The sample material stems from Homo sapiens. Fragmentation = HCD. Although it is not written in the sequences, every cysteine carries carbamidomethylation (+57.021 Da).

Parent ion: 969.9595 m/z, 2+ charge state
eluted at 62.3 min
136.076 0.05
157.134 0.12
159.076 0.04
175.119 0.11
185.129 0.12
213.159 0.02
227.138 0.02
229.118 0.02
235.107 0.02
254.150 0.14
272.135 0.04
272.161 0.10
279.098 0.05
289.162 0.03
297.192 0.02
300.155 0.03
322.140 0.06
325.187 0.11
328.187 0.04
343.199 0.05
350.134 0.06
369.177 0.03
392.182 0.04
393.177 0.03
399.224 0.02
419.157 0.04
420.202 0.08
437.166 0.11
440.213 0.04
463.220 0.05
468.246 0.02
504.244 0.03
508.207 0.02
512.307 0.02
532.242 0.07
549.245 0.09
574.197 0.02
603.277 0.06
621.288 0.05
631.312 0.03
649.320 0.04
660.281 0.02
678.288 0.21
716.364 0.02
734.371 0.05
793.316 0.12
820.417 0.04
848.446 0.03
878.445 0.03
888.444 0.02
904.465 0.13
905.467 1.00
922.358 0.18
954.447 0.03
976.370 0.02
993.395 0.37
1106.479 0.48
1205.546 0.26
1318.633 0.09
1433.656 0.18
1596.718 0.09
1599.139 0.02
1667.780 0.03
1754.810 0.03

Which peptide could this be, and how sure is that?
{"ALSAYDLVLAEDEEMNR": 0.99}

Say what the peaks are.
y1 +R: 175.119
y2 +N: 289.162
y3 +M: 420.202
y4 +E: 549.245
y5 +E: 678.288
y6 +D: 793.316
y7 +E: 922.358
y8 +A: 993.395
y9 +L: 1106.479
y10 +V: 1205.546
y10++: 603.277
y11 +L: 1318.633
y12 +D: 1433.656
y13 +Y: 1596.718
b2 +AL: 185.129
b3 +S: 272.161
b4 +A: 343.199
b6 +YD: 621.288
b7 +L: 734.371
y2-NH3: 272.135
y5-H2O: 660.281
y8-NH3: 976.370
b3-H2O: 254.150
b4-H2O: 325.187
b7-H2O: 716.364
a2: 157.134
SA internal: 159.076
LV internal: 213.159
DL internal: 229.118
AY internal: 235.107
YD internal: 279.098
SAY internal: 322.140
DLV internal: 328.187
AYD internal: 350.134
YDL internal: 392.182
SAYD internal: 437.166
AYDL internal: 463.220
imm. Y: 136.076